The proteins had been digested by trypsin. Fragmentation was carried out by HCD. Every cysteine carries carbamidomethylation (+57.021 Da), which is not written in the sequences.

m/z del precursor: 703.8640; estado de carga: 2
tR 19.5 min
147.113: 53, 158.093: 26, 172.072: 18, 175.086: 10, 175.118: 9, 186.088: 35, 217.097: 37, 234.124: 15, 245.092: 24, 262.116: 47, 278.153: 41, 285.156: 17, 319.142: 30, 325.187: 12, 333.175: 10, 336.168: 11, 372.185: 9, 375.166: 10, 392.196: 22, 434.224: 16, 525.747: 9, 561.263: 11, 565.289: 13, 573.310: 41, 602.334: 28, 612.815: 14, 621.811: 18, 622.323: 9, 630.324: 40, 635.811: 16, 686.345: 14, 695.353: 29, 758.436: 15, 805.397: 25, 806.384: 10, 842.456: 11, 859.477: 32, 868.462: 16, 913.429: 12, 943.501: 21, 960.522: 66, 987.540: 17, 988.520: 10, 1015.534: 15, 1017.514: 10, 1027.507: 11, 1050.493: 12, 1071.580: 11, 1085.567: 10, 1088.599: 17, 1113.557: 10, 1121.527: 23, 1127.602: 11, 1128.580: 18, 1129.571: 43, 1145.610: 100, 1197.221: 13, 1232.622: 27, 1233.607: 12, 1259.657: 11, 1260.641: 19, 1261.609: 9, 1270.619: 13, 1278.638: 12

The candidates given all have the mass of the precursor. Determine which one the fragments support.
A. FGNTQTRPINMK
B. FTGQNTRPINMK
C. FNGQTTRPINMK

Which one? C, FNGQTTRPINMK.

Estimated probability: 99%
Peaks accounted for: 147.113 is y1, 158.093 is int. GQ-CO, 172.072 is int. NG, 186.088 is int. GQ, 234.124 is a2, 245.092 is b2-NH3, 262.116 is b2, 278.153 is y2, 319.142 is b3, 325.187 is int. PIN, 375.166 is y3-NH3, 392.196 is y3, 565.289 is b10^2+, 573.310 is y10^2+, 602.334 is y5, 621.811 is b11-H2O^2+, 630.324 is y11^2+, 695.353 is precursor-NH3^2+, 758.436 is y6, 805.397 is b7, 842.456 is y7-NH3, 859.477 is y7, 943.501 is y8-NH3, 960.522 is y8, 987.540 is a9, 1015.534 is b9, 1071.580 is y9-NH3, 1088.599 is y9, 1127.602 is y10-H2O, 1128.580 is y10-NH3, 1129.571 is b10, 1145.610 is y10, 1259.657 is y11